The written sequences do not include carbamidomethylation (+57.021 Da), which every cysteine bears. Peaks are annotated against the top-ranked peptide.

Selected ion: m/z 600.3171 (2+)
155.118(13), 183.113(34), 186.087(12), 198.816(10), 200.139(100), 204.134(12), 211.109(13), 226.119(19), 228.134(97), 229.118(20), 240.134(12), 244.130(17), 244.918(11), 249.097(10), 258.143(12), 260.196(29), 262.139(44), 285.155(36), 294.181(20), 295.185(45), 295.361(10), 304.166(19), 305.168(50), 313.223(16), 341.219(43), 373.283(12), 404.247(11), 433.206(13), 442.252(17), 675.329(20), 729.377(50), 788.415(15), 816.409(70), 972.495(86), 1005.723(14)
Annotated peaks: 729.377 = y6+, 816.409 = y7+, 972.495 = y9+, 228.134 = b2+, 285.155 = b3+, 258.143 = y2-NH3+, 211.109 = b2-NH3+, 200.139 = a2+, 226.119 = int(GVS-H2O), 229.118 = int(EV), 244.130 = int(GVS)
Peptide: NLGVSPEEVQK
ID confidence: strong, 90%
Also possible: none
Modifications: none | Elemental formula: C51H86N14O19 | Precursor mass error: +0.2 ppm | Matched intensity: 51% | Protein's organism: Aquifex aeolicus | Neutral mass: 1198.620 Da | Order taken from the database: N1-L2, P6-K11

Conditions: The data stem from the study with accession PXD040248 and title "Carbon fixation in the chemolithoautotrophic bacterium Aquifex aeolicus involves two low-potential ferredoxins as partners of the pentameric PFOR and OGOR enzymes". The sample was prepared from Aquifex aeolicus. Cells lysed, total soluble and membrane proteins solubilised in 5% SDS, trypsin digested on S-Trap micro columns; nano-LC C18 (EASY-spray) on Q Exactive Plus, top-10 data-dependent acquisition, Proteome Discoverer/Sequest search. Sample conditions: strain: VF5; material: cells; medium: SME mineral medium with thiosulfate under H2/CO2; time: late exponential phase; extract: total protein extract (5% SDS), S-Trap digestion. Digestion: trypsin. Fragmentation: HCD.